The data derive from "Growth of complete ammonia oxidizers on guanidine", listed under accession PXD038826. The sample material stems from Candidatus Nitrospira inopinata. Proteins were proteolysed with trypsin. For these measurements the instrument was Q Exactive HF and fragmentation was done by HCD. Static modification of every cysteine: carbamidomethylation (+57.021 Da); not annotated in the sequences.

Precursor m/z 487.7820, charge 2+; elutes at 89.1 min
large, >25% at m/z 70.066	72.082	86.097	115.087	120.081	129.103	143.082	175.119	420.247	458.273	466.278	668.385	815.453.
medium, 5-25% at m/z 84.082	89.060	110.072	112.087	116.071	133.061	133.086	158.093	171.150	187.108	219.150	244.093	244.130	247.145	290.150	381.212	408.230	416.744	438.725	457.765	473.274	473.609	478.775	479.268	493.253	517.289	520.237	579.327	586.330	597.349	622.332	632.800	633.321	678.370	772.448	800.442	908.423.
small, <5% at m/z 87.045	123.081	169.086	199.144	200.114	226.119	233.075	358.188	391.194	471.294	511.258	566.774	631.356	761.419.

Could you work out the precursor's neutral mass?
That works out to 973.549 Da: (m/z − 1.00728) × 2.

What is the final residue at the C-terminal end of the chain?
R, that is, arginine.

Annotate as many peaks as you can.
| m/z | ion |
|---|---|
| 70.066 | imm P |
| 72.082 | imm V |
| 112.087 | imm R-NH3 |
| 115.087 | a1 |
| 120.081 | imm F |
| 143.082 | b1 |
| 158.093 | y1-NH3 |
| 175.119 | y1 |
| 187.108 | internal SV |
| 290.150 | b2 |
| 408.230 | y7-NH3^2 |
| 416.744 | y7^2 |
| 458.273 | y4 |
| 478.775 | parent-H2O^2 |
| 479.268 | parent-NH3^2 |
| 517.289 | b4 |
| 597.349 | y5-NH3 |
| 668.385 | y6-NH3 |
| 772.448 | a7 |
| 800.442 | b7 |
| 815.453 | y7-NH3 |

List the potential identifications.
[+43.0058]-VFARPSVR
Conf.: highly likely, 85%
Lower-ranked matches: other, less likely, 15%